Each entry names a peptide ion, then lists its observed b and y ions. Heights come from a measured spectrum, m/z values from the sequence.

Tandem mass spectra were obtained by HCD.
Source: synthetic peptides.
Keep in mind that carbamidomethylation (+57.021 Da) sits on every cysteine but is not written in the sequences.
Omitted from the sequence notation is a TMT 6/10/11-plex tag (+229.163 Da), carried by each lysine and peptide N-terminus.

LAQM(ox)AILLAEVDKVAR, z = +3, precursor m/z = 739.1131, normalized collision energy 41
mz=175.119, height=64, annotation=y1
mz=246.156, height=4, annotation=y2
mz=343.254, height=82, annotation=b1
mz=351.745, height=100, annotation=y4++
mz=414.291, height=50, annotation=b2
mz=458.793, height=42, annotation=y6++
mz=523.314, height=5, annotation=y7++
mz=542.350, height=71, annotation=b3
mz=558.832, height=18, annotation=y8++
mz=615.374, height=23, annotation=y9++
mz=671.916, height=17, annotation=y10++
mz=702.482, height=53, annotation=y4
mz=728.458, height=13, annotation=y11++
mz=760.422, height=54, annotation=b5
mz=763.977, height=21, annotation=y12++
mz=817.509, height=18, annotation=y5
mz=873.507, height=24, annotation=b6
mz=916.578, height=22, annotation=y6
mz=986.591, height=14, annotation=b7
mz=1045.620, height=37, annotation=y7
mz=1116.657, height=92, annotation=y8
mz=1229.741, height=50, annotation=y9
mz=1342.826, height=50, annotation=y10
mz=1455.910, height=17, annotation=y11

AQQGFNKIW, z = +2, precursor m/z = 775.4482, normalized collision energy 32
mz=301.207, height=21, annotation=b1
mz=429.266, height=22, annotation=b2
mz=557.324, height=17, annotation=b3
mz=614.346, height=10, annotation=b4
mz=616.861, height=95, annotation=b7++
mz=673.403, height=100, annotation=b8++
mz=675.439, height=12, annotation=y3
mz=761.414, height=14, annotation=b5
mz=789.482, height=16, annotation=y4
mz=875.457, height=15, annotation=b6
mz=936.550, height=9, annotation=y5
mz=993.572, height=28, annotation=y6
mz=1121.630, height=17, annotation=y7
mz=1232.715, height=9, annotation=b7
mz=1249.689, height=19, annotation=y8

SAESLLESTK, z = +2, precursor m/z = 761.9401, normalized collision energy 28
mz=376.276, height=50, annotation=y1
mz=517.282, height=50, annotation=b3
mz=564.355, height=100, annotation=y3
mz=693.398, height=50, annotation=y4
mz=717.398, height=50, annotation=b5

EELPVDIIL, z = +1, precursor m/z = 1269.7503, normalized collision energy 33
mz=245.186, height=1, annotation=y2
mz=359.213, height=16, annotation=b1
mz=488.255, height=70, annotation=b2
mz=601.339, height=87, annotation=b3
mz=669.418, height=3, annotation=y6
mz=698.392, height=13, annotation=b4
mz=782.502, height=2, annotation=y7
mz=797.461, height=17, annotation=b5
mz=912.488, height=100, annotation=b6
mz=1025.572, height=34, annotation=b7
mz=1138.656, height=21, annotation=b8

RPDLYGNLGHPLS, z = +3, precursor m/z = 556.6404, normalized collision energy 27
mz=110.071, height=60, annotation=imm(H)
mz=219.134, height=7, annotation=y2
mz=299.679, height=47, annotation=b3++
mz=316.187, height=100, annotation=y3
mz=523.285, height=17, annotation=b7++
mz=579.827, height=10, annotation=b8++
mz=598.351, height=3, annotation=b3
mz=608.338, height=77, annotation=b9++
mz=676.867, height=93, annotation=b10++
mz=1215.668, height=17, annotation=b9

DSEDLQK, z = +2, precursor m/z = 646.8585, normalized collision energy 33
mz=345.197, height=38, annotation=b1
mz=376.276, height=39, annotation=y1
mz=432.229, height=8, annotation=b2
mz=504.334, height=19, annotation=y2
mz=561.272, height=23, annotation=b3
mz=617.418, height=97, annotation=y3
mz=676.299, height=100, annotation=b4
mz=732.445, height=16, annotation=y4
mz=789.383, height=19, annotation=b5
mz=861.488, height=6, annotation=y5
mz=917.441, height=16, annotation=b6
mz=948.520, height=31, annotation=y6

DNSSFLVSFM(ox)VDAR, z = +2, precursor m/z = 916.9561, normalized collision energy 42
mz=175.119, height=30, annotation=y1
mz=246.156, height=100, annotation=y2
mz=345.197, height=17, annotation=b1
mz=361.183, height=3, annotation=y3
mz=459.240, height=9, annotation=b2
mz=460.251, height=3, annotation=y4
mz=546.272, height=10, annotation=b3
mz=633.304, height=19, annotation=b4
mz=780.373, height=29, annotation=b5
mz=893.457, height=21, annotation=b6
mz=992.525, height=9, annotation=b7
mz=1079.557, height=3, annotation=b8